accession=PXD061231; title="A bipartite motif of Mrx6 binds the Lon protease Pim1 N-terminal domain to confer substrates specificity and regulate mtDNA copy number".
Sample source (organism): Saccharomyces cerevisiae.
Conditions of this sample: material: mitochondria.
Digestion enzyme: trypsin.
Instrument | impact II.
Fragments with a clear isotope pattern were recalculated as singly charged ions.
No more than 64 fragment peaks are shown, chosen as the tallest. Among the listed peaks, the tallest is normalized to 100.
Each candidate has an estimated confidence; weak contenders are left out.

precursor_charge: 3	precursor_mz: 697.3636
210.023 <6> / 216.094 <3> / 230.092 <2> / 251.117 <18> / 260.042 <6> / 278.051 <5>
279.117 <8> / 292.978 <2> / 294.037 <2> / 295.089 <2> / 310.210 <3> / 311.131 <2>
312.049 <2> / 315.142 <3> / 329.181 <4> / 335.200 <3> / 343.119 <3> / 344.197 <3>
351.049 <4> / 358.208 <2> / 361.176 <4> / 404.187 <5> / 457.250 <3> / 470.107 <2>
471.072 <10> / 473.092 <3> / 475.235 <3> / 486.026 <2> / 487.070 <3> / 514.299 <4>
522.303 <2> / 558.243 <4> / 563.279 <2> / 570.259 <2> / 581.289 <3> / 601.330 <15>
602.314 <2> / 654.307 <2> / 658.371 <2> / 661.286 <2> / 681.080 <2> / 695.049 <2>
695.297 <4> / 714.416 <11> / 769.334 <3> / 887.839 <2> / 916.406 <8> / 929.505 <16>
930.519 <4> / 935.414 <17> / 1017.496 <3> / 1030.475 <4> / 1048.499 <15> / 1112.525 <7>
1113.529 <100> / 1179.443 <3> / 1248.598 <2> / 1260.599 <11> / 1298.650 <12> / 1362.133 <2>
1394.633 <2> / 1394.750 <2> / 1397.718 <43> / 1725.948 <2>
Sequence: YTTPTDQQLISQLSPELR - 0.90
PTMs: none | Calculated mass: 2089.0691 Da | Precursor mass error: -0.1 ppm | Backbone bonds with an ion: 6 of 17 | Neutral mass: 2089.069 Da
Assignments:
210.023 <6> none / 216.094 <3> none / 230.092 <2> none / 251.117 <18> none / 260.042 <6> none / 278.051 <5> none
279.117 <8> none / 292.978 <2> none / 294.037 <2> none / 295.089 <2> none / 310.210 <3> none / 311.131 <2> none
312.049 <2> none / 315.142 <3> none / 329.181 <4> int(ISQ) / 335.200 <3> none / 343.119 <3> none / 344.197 <3> none
351.049 <4> none / 358.208 <2> none / 361.176 <4> none / 404.187 <5> none / 457.250 <3> none / 470.107 <2> none
471.072 <10> none / 473.092 <3> none / 475.235 <3> none / 486.026 <2> none / 487.070 <3> none / 514.299 <4> y4
522.303 <2> none / 558.243 <4> none / 563.279 <2> none / 570.259 <2> none / 581.289 <3> none / 601.330 <15> y5
602.314 <2> none / 654.307 <2> none / 658.371 <2> none / 661.286 <2> b6-H2O / 681.080 <2> none / 695.049 <2> none
695.297 <4> none / 714.416 <11> y6 / 769.334 <3> none / 887.839 <2> none / 916.406 <8> none / 929.505 <16> y8
930.519 <4> none / 935.414 <17> b8 / 1017.496 <3> none / 1030.475 <4> b9-H2O / 1048.499 <15> b9 / 1112.525 <7> none
1113.529 <100> none / 1179.443 <3> none / 1248.598 <2> none / 1260.599 <11> none / 1298.650 <12> none / 1362.133 <2> none
1394.633 <2> none / 1394.750 <2> none / 1397.718 <43> none / 1725.948 <2> none